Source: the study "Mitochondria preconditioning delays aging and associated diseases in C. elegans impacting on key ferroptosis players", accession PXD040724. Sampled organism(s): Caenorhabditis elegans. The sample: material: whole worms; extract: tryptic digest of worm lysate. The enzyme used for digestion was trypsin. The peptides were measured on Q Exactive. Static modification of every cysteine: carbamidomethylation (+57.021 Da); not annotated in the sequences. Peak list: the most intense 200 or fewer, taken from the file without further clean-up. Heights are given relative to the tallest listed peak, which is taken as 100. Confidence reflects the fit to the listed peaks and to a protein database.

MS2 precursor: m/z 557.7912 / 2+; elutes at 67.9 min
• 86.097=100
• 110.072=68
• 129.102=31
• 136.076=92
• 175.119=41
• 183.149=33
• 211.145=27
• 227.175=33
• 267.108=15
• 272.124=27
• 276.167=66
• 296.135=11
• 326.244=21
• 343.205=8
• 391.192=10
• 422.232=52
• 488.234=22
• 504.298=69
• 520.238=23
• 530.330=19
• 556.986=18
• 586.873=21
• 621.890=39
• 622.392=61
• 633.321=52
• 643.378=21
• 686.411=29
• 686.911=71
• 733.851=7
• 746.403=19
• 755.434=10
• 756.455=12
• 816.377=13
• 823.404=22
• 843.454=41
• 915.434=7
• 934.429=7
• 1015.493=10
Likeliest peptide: VGDPLLEDTR
Probability: 99%
Share of listed intensity explained: 38% | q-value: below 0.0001 | Protein match: Aldehyde dehydrogenase domain-containing protein (alh-12, Q7Z1Q3) | Position in protein: 323-332 | Precursor neutral mass: 1113.568 Da | Order not shown by the fragments: V1-D3
Fragment annotation: imm. L/I 86.097; y2 276.167; y5 633.321; y7++ 422.232; y7 843.454; y1 175.119; a2 129.102; b3 272.124; y4 520.238; y6 746.403; y3 391.192